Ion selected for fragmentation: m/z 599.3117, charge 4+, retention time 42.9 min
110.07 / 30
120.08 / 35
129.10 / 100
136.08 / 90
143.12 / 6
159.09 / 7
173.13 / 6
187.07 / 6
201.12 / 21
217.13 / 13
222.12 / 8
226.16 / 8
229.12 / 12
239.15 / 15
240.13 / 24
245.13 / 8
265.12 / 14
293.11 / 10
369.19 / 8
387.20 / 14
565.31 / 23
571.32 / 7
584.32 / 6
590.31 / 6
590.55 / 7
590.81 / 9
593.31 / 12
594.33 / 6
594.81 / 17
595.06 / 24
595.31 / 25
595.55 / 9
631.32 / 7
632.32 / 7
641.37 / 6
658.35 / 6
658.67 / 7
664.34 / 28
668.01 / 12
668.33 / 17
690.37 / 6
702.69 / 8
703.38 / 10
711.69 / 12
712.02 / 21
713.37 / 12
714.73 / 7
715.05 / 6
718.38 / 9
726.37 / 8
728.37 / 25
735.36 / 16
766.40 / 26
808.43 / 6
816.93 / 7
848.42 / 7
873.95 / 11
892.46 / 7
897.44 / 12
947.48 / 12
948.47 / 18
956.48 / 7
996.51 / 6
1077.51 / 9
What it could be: {"QKFPFNTPKTKEGYYYRQV": "99%"}
Formula: C113H164N28O30; Matched intensity: 50%; Bonds covered: 10 of 18; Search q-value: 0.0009; Order taken from the database: Q1-K2, P8-K11, G13-Y14, Y16-V19
Ions assigned: 120.08 (b(2)-18^2), 136.08 (imm(Y)), 187.07 (EG internal), 217.13 (FP-28 internal), 226.16 (PK internal), 229.12 (y(2)-17), 239.15 (b(2)-18), 240.13 (b(2)-17), 245.13 (FP internal), 387.20 (b(3)-17), 565.31 (y(4)), 594.81 (precursor-18^4), 595.06 (precursor-17^4), 595.31 (precursor-17^4+i), 631.32 (b(5)-17), 664.34 (y(16)^3), 713.37 (y(17)^3), 728.37 (y(5)), 766.40 (y(12)^2), 816.93 (y(13)^2), 873.95 (y(14)^2), 947.48 (y(15)^2), 948.47 (y(7)), 1077.51 (y(8))

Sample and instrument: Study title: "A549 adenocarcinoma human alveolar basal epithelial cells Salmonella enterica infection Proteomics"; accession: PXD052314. The study's record names Escherichia coli and Homo sapiens. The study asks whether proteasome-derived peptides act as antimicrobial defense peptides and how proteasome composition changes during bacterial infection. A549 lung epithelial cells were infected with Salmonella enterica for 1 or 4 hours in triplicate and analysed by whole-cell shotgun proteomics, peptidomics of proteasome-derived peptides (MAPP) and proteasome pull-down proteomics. Experimental condition: strain: A549; material: cells. No protease digestion was performed before the peptides were measured. Instrument = Orbitrap Exploris 480; fragmentation = HCD.